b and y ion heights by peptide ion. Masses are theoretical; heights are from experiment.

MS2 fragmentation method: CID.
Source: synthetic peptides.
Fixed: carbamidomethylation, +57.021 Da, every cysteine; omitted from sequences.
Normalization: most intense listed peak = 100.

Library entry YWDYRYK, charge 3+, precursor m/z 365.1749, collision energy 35
147.1128,1 y1|233.6423,1 y3++|310.1761,1 y2|315.1739,100 y4++|350.1499,18 b2|372.6874,9 y5++|392.6743,1 b5++|465.1768,49 b3
465.7271,49 y6++|466.2773,17 y3|474.2060,1 b6++|629.3406,1 y4|744.3675,1 y5|784.3413,1 b5|947.4046,1 b6

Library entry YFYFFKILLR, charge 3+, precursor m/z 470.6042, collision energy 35
175.1190,2 y1|201.1472,1 y3++|257.6892,1 y4++|288.2030,5 y2|311.1390,20 b2|321.7367,3 y5++|395.2709,5 y6++|401.2871,8 y3
468.8051,1 y7++|474.2024,1 b3|505.2627,1 b7++|514.3712,8 y4|550.3368,100 y8++|561.8047,1 b8++|618.3468,1 b9++|621.2708,2 b4
623.8710,45 y9++|642.4661,3 y5|768.3392,1 b5|789.5345,1 y6|896.4341,1 b6|936.6029,1 y7|1009.5182,1 b7|1122.6023,1 b8

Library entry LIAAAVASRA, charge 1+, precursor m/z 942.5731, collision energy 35
298.2125,7 b3|333.1881,4 y3|369.2496,19 b4|404.2252,5 y4|440.2867,22 b5|503.2936,1 y5|539.3552,25 b6|574.3307,6 y6
610.3923,20 b7|645.3679,8 y7|697.4243,7 b8|716.4050,7 y8|829.4890,4 y9|853.5254,100 b9

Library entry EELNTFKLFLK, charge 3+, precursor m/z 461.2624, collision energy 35
130.6021,1 y2++|147.1128,1 y1|204.1363,1 y3++|259.0925,1 b2|260.1969,3 y2|260.6783,3 y4++|324.7258,6 y5++|372.1765,1 b3
398.2600,13 y6++|407.2653,7 y3|431.7189,1 b7++|448.7838,38 y7++|486.2195,1 b4|488.2609,1 b8++|505.8053,100 y8++|520.3494,9 y4
562.3474,49 y9++|587.2672,1 b5|618.3372,1 b10++|648.4443,1 y5|734.3356,1 b6|795.5127,1 y6|896.5604,1 y7|975.5146,1 b8
1122.5830,1 b9

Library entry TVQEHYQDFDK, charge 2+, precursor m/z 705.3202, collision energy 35
201.1234,4 b2|262.1397,18 y2|298.1454,5 b5++|326.6505,8 y5++|329.1819,14 b3|409.2082,87 y3|458.2245,11 b4|476.7116,12 y7++
501.2198,5 b8++|524.2351,41 y4|541.2329,53 y8++|574.7540,10 b9++|595.2834,53 b5|605.2622,69 y9++|632.2675,49 b10++|652.2937,72 y5
654.7964,17 y10++|758.3468,32 b6|815.3570,78 y6|886.4053,25 b7|952.4159,84 y7|1001.4323,100 b8|1081.4585,63 y8|1148.5007,27 b9
1209.5171,39 y9|1263.5277,62 b10

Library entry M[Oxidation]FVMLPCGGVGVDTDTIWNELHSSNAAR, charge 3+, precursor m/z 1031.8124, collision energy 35
295.1111,1 b2|303.1537,1 y6++|371.6832,1 y7++|394.1795,2 b3|428.2252,1 y8++|431.2361,1 y4|518.2681,1 y5|525.2200,2 b4
605.3002,1 y6|638.3041,7 b5|642.8076,1 y11++|699.3497,1 y12++|735.3568,1 b6|742.3591,1 y7|749.8735,1 y13++|807.3870,1 y14++
855.4431,1 y8|857.9108,2 y15++|895.3875,1 b7|915.4243,3 y16++|952.4089,1 b8|984.4857,2 y9|993.4692,12 y18++|1009.4304,2 b9
1043.0034,1 y19++|1071.5142,3 y20++|1098.5287,1 y10|1100.0249,4 y21++|1108.4988,2 b10|1165.5203,1 b11|1180.0402,2 y22++|1228.5667,100 y23++
1245.0685,1 b22++|1264.5887,1 b12|1285.1086,15 y24++|1288.5846,1 b23++|1350.6289,8 y25++|1379.6156,1 b13|1397.6920,1 y12|1400.1631,1 y26++
1424.6406,1 b26++|1460.1592,1 b27++|1473.6973,1 y27++|1480.6633,1 b14|1498.7397,1 y13|1595.6903,1 b15|1613.7666,1 y14|1696.7379,1 b16
1714.8143,1 y15|1809.8220,1 b17|1829.8413,1 y16|1928.9097,1 y17

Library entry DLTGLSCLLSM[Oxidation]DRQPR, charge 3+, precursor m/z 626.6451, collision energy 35
229.1183,7 b2|272.1717,1 y2|278.6693,3 y4++|330.1660,5 b3|336.1828,1 y5++|387.1874,1 b4|400.2303,1 y3|409.7005,2 y6++
453.2165,10 y7++|500.2715,7 b5|509.7585,5 y8++|556.3314,2 y4|566.3006,3 y9++|587.3035,3 b6|646.3159,10 y10++|671.3583,1 y5
689.8319,50 y11++|746.3740,11 y12++|747.3342,4 b7|774.8847,51 y13++|803.8818,1 b14++|825.4085,100 y14++|852.4082,1 b15++|860.4182,1 b8
881.9506,1 y15++|905.4258,1 y7|973.5023,3 b9|1018.5098,1 y8|1060.5343,1 b10|1131.5939,1 y9|1322.5967,1 b12

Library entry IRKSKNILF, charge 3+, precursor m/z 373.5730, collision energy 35
166.0863,24 y1|243.1634,1 b4++|270.1924,1 b2|279.1703,2 y2|307.2108,1 b5++|317.6998,4 y5++|361.2158,3 y6++|364.2323,7 b6++
392.2544,1 y3|398.2874,1 b3|420.7743,12 b7++|425.2633,1 y7++|477.3164,100 b8++|485.3195,2 b4|503.3138,1 y8++|506.2973,1 y4
613.4144,1 b5|634.3923,1 y5|721.4243,1 y6|727.4573,1 b6|840.5414,1 b7|849.5193,1 y7